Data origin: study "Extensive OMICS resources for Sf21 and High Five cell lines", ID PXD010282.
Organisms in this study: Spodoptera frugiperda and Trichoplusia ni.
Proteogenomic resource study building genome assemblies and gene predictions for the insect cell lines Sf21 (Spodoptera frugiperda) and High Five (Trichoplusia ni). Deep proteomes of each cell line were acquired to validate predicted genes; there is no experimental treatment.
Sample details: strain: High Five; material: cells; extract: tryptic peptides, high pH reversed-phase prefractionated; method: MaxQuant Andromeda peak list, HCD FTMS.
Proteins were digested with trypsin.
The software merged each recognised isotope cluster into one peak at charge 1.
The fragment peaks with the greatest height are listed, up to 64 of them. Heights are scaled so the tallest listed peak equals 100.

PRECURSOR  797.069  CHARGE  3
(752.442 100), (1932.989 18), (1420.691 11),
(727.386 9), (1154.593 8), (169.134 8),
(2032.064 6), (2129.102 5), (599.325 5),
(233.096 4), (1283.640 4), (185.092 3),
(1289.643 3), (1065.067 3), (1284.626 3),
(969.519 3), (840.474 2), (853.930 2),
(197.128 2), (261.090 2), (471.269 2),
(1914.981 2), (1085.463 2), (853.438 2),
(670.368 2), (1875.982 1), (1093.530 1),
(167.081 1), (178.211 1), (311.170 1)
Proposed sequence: EMPVGGLATLHEGQELGAGAGPAAR
P(correct): 99%
Also possible: -
PTMs: none | Share of listed intensity explained: 46% | Protein match: Axin (LOC113494741, A0A7E5VL07) | Protein positions: 215-239 | Organism: Trichoplusia ni | Neutral mass: 2388.185 Da | Order taken from the database: E1-M2, G6-L7, A8-L10, G13-Q14, G19-A20, G21-R25
Assigned peaks:
| m/z | ion |
|---|---|
| 471.269 | y5+ |
| 599.325 | y7+ |
| 670.368 | y8+ |
| 727.386 | y9+ |
| 840.474 | y10+ |
| 1154.593 | y13+ |
| 1283.640 | y14+ |
| 853.438 | y18++ |
| 1875.982 | y20+ |
| 1932.989 | y21+ |
| 2032.064 | y22+ |
| 2129.102 | y23+ |
| 1065.067 | y23++ |
| 261.090 | b2+ |
| 969.519 | b10+ |
| 1420.691 | b14+ |
| 1914.981 | y21-H2O+ |
| 233.096 | a2+ |
| 169.134 | int. PV-CO |
| 197.128 | int. PV |
| 311.170 | int. PVGG |